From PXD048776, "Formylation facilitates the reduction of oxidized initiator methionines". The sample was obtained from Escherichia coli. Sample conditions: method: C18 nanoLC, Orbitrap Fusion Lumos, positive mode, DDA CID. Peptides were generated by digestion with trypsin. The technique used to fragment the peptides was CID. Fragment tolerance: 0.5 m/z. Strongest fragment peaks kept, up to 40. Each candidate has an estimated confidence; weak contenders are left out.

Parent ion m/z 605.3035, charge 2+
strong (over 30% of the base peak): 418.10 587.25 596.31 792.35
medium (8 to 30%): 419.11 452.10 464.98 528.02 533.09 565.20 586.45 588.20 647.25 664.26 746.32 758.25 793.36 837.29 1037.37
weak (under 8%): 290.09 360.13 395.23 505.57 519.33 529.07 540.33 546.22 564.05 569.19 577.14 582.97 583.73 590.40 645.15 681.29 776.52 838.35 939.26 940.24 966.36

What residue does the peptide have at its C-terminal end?
Residue: arginine (R).

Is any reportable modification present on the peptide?
Yes. Reportable: dioxidation on W4.

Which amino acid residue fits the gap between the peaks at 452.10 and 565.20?
Here the gap is 113.10, a match for leucine or isoleucine (L/I) with its residue mass of 113.08.

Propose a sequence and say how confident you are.
AGAW[Dioxidation]QVINYR
How sure: 90%

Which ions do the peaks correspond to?
mz,ion
418.10,b4
419.11,b4+i
452.10,y3
505.57,y7²⁺
528.02,b5-H2O
546.22,b5
565.20,y4
596.31,p-H2O²⁺
645.15,b6
647.25,y5-NH3
664.26,y5
758.25,b7
792.35,y6
793.36,y6+i